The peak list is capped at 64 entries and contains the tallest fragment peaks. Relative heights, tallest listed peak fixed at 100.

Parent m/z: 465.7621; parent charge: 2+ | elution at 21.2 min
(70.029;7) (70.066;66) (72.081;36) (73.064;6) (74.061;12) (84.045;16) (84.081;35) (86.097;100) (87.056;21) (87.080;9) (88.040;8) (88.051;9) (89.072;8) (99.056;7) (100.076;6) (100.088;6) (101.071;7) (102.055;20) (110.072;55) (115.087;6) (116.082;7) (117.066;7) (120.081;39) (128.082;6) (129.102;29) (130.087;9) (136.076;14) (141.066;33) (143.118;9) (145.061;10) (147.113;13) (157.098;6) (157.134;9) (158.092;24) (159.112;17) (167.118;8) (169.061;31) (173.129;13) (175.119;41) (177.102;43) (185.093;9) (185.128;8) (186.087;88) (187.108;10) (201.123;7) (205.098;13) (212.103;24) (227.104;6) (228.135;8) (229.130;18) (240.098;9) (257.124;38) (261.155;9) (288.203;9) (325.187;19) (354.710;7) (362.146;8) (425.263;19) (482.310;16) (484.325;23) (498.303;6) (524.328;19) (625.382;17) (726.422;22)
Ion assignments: immonium V (72.081), immonium T (74.061), immonium L/I (86.097), immonium H (110.072), immonium F (120.081), y1-NH3 (158.092), y1 (175.119), a2 (177.102), b2 (205.098), y6-H2O^2 (354.710), y3 (425.263), y4 (524.328), y5 (625.382), y6 (726.422)
Proposed sequence: GFTTVLHR
Assignment confidence: secure, 99%
Calculated mass: 929.5083 Da; Protein match: Cupin domain protein (ANACAC_02735, B0MGL7); Order not shown by the fragments: G1-F2, L6-H7

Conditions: Organisms in this study: Anaerostipes caccae and Pseudoramibacter alactolyticus. Recorded for this sample: material: cells; time: mid-exponential phase. Protein cleavage by trypsin. Fragmentation was carried out by HCD, with Q Exactive as the instrument.